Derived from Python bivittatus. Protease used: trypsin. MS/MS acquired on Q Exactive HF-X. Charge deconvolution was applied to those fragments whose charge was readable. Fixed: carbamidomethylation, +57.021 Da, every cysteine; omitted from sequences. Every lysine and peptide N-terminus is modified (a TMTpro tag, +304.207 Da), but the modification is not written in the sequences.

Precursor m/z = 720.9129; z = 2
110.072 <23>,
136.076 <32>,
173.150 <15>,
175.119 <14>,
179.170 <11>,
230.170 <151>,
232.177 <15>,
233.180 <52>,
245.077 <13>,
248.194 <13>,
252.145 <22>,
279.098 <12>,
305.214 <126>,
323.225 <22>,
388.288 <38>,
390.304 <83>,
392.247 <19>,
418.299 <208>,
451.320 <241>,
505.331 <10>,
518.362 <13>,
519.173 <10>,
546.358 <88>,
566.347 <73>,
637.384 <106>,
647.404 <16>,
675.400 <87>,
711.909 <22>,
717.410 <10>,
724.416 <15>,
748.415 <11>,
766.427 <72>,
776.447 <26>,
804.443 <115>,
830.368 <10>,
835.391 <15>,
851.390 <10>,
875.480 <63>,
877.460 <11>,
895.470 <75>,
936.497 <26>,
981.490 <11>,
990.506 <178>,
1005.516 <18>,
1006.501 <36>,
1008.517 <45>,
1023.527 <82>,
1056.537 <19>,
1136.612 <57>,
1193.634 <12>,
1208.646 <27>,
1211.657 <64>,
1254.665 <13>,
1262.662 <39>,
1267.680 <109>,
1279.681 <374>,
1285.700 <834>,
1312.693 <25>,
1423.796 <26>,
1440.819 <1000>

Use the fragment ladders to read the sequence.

The 2+ precursor at m/z 720.9129 corresponds to a neutral mass of 1439.811 Da.

Starting from water plus a proton (19.018), the y series reads from the C-terminus:
y1 451.320: +432.302 = K(+304.21)
y2 566.347: +115.027 = D
y3 637.384: +71.037 = A
y4 766.427: +129.043 = E
y5 895.470: +129.043 = E
y6 1023.527: +128.057 = Q
Final y -> MH+: 417.29 = L/I with the terminal +304.21

b ladder, read from the N-terminal end, beginning with a proton (1.007):
b1 418.299: +417.292 = L/I with the terminal +304.21
b2 546.358: +128.059 = Q
b3 675.400: +129.042 = E
b4 804.443: +129.043 = E
b5 875.480: +71.037 = A
b6 990.506: +115.026 = D
Gap between the last b ion and the whole peptide (MH+, less water): 432.30 = K(+304.21)

Sequence matched: LQEEADK (theoretical mass 1439.812 Da). Note that the steps do not separate L from I.

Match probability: 99%
Labelled peaks:
ion	m/z
y1	451.320
y2	566.347
y3	637.384
y4	766.427
y5	895.470
y6	1023.527
b1	418.299
b2	546.358
b3	675.400
b4	804.443
b5	875.480
b6	990.506
y4-H2O	748.415
y5-H2O	877.460
y6-H2O	1005.516
y6-NH3	1006.501
a1	390.304
a2	518.362
a3	647.404
a4	776.447
precursor-H2O²⁺	711.909
precursor	1440.819
cleaved tag	305.214